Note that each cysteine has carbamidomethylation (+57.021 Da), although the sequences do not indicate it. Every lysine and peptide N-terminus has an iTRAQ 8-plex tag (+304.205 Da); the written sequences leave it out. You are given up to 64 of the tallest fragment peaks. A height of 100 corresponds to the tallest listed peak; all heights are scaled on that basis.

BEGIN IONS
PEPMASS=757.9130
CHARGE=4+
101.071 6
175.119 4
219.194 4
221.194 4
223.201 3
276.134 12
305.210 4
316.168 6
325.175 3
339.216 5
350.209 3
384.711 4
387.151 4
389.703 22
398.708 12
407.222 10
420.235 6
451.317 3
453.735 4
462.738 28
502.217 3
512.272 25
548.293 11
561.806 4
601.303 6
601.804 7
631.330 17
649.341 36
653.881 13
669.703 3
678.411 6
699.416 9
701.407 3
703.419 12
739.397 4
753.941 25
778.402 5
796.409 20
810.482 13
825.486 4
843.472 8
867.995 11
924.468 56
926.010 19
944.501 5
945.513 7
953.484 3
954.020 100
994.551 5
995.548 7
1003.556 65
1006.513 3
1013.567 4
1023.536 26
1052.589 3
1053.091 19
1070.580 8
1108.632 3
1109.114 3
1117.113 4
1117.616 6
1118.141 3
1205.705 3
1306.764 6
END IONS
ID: N(deam)GATFQVVGDDLTVTNIEKIER (prob. 99%)
PTMs: deamidation on N1
Elemental formula: C118[13C]14H218N34[15N]2O44
Theoretical neutral mass: 3027.6338 Da
Precursor error: -3.6 ppm
Bond coverage: 14 of 21
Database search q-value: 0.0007
Source protein: phosphopyruvate hydratase (Q5WQL9)
Location: 294-315
Taxon: Phaeodactylum tricornutum
Stretches of unproven order: G2-A3, G9-D10, N16-E21
Ion assignments: y14++ at 954.020, y15++ at 1003.556, b6 at 924.468, b4 at 649.341, b7 at 1023.536, y10++ at 753.941, b5 at 796.409, y16++ at 1053.091, b4-H2O at 631.330, y8++ at 653.881, y11++ at 810.482, y9++ at 703.419, internal FQ at 276.134, b3 at 548.293, y12++ at 867.995, a7 at 995.548, y14-NH3++ at 945.513, y8 at 1306.764, Q immonium at 101.071, b1 at 420.235, y17++ isotope at 1117.616, y15-H2O++ at 994.551, b5-H2O at 778.402, internal VGDD at 387.151, y1 at 175.119, intact tag at 305.210, y17++ at 1117.113, y7 at 1205.705, b7-NH3 at 1006.513

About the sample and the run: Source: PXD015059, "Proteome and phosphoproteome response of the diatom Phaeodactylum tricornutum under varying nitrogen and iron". Species sampled: Phaeodactylum tricornutum. Sample details: material: cells. The digest was prepared with trypsin. Acquired on LTQ Orbitrap Velos.